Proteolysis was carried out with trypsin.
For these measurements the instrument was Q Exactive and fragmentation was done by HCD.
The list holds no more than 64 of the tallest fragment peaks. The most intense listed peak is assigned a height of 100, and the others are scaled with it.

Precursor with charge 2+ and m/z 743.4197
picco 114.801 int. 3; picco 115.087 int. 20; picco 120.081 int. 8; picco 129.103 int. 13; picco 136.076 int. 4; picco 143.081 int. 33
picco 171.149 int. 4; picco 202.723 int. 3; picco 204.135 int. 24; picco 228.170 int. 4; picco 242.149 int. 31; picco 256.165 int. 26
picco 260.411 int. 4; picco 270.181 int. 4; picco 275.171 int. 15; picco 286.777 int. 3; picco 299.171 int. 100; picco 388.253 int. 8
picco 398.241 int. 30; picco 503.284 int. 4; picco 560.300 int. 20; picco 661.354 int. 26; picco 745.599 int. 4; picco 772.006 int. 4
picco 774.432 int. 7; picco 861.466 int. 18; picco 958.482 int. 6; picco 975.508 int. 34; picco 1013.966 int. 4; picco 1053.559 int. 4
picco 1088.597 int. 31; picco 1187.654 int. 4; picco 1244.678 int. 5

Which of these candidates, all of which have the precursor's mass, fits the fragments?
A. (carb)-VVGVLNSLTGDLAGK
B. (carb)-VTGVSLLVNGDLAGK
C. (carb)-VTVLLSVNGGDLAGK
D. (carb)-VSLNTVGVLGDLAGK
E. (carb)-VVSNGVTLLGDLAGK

A

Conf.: good
Labelled peaks:
115.087	a1
129.103	y1-H2O
143.081	b1
204.135	y2
242.149	b2
256.165	int(VGV)
270.181	int(GVL)
275.171	y3
299.171	b3
388.253	y4
398.241	b4
503.284	y5
560.300	y6
661.354	y7
774.432	y8
861.466	y9
958.482	y10-NH3
975.508	y10
1088.597	y11
1187.654	y12
1244.678	y13